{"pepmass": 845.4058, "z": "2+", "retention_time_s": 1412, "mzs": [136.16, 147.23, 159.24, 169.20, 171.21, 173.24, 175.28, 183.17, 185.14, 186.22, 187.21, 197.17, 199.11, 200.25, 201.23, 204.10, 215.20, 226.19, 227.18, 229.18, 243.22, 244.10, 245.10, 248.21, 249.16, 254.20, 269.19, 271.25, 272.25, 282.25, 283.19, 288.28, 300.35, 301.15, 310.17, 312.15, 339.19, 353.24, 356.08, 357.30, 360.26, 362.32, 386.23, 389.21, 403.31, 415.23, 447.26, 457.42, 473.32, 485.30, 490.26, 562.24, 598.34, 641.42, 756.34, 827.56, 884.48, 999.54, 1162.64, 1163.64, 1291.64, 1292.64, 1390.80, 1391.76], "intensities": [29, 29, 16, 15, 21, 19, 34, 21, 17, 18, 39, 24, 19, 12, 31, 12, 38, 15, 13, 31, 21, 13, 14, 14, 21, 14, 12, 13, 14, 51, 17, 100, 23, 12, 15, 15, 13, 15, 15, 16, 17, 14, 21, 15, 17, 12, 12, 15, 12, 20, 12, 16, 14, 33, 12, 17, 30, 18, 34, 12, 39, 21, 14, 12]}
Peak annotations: 175.28 y(1); 288.28 y(2); 403.31 y(3); 641.42 y(5); 756.34 y(6); 884.48 y(7); 999.54 y(8); 1162.64 y(9); 1291.64 y(10); 1390.80 y(11); 201.23 b(2); 300.35 b(3); 271.25 y(2)-NH3; 183.17 b(2)-H2O; 282.25 b(3)-H2O; 173.24 a(2); 272.25 a(3); 136.16 imm. Y; 1163.64 y(9) 13C; 1292.64 y(10) 13C; 1391.76 y(11) 13C
Plausible peptides:
  LSVVEYDQDTHDLR: secure
Modifications: none
Molecular formula: C72H112N20O27
Calculated mass: 1688.8006 Da
Protein: Cleavage and polyadenylation specificity factor subunit 1 (LOC551997, A0A7M7R8E7)
Protein positions: 102-115
Species: Apis mellifera

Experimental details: The sample material stems from Apis mellifera. Experimental condition: material: hemocytes; extract: cell-surface tryptic shaving peptides. The sample was digested using trypsin. The spectra come from Orbitrap Exploris 240, and fragmentation was by HCD. Fragment tolerance: 0.5 m/z.